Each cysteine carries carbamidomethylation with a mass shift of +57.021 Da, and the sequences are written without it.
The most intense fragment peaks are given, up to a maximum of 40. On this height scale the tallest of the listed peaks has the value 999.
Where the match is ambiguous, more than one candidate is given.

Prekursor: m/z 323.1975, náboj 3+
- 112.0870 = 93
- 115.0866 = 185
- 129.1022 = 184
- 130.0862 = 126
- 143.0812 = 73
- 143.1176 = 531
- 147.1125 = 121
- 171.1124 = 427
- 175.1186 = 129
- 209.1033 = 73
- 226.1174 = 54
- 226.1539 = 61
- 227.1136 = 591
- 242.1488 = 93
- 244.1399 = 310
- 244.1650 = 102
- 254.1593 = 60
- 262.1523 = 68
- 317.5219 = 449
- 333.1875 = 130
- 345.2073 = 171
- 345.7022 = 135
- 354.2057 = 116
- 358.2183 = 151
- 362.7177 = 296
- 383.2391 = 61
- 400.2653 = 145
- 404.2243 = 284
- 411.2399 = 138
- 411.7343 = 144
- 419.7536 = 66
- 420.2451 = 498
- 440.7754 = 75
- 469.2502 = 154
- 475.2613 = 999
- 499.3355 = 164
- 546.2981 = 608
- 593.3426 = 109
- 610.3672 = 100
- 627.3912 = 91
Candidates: {"SRPQVRPK": 0.99}
Molecular formula: C41H74N16O11
Error: -1.7 ppm
Share of listed intensity explained: 39%
Source protein: SH3 and PX domain-containing protein 2B (SH3PXD2B, A1X283)
Position in protein: 638-645
Neutral mass: 966.571 Da
Residues the ladder does not order: none
What each peak is: {"112.0870": "immonium R-NH3", "129.1022": "y1-H2O", "130.0862": "y1-NH3", "147.1125": "y1", "226.1539": "y2-H2O", "227.1136": "b2-NH3", "244.1399": "b2", "244.1650": "y2", "317.5219": "parent-NH3 3+", "362.7177": "b6 2+", "383.2391": "y3-NH3", "400.2653": "y3", "411.2399": "b7 2+", "440.7754": "y7 2+", "469.2502": "b4", "499.3355": "y4", "610.3672": "y5-NH3", "627.3912": "y5"}

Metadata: Sample source (organism): Homo sapiens. Sample conditions: material: cell line; strain: 59M. The digestion used trypsin. Fragmentation technique: HCD.